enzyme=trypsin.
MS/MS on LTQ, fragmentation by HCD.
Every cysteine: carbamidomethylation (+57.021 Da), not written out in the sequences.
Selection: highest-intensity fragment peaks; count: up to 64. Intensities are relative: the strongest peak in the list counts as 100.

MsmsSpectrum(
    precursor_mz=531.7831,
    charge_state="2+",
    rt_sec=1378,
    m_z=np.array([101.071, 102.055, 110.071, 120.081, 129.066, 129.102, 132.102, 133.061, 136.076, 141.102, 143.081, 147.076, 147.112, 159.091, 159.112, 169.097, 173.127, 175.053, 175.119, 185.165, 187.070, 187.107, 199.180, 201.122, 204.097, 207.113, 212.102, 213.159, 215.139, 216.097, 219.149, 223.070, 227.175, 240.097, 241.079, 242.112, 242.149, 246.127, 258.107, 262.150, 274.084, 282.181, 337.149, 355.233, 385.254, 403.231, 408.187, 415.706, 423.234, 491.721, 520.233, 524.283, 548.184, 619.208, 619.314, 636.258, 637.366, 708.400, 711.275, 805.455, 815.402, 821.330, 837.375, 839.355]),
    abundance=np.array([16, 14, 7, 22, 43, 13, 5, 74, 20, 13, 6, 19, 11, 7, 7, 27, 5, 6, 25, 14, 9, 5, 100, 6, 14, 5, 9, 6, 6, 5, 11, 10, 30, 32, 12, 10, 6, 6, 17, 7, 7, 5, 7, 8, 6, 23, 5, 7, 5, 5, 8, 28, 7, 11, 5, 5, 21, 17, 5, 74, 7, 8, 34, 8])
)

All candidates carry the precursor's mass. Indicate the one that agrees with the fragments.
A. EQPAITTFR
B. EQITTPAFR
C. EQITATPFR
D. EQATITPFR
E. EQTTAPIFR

EQPAITTFR, choice A. Looking at matched b and y ions, we get 8 for A, 4 for B, 4 for C, 4 for D and 4 for E.

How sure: 99%
Annotation: y1 = 175.12, y3 = 423.23, y4 = 524.28, y5 = 637.37, y6 = 708.40, y7 = 805.46, y7^2 = 403.23, b2 = 258.11, b2-18 = 240.10, b2-17 = 241.08, b3-18 = 337.15, b4-18 = 408.19, a1 = 102.06, int. PAI = 282.18, imm(Q) = 101.07, imm(F) = 120.08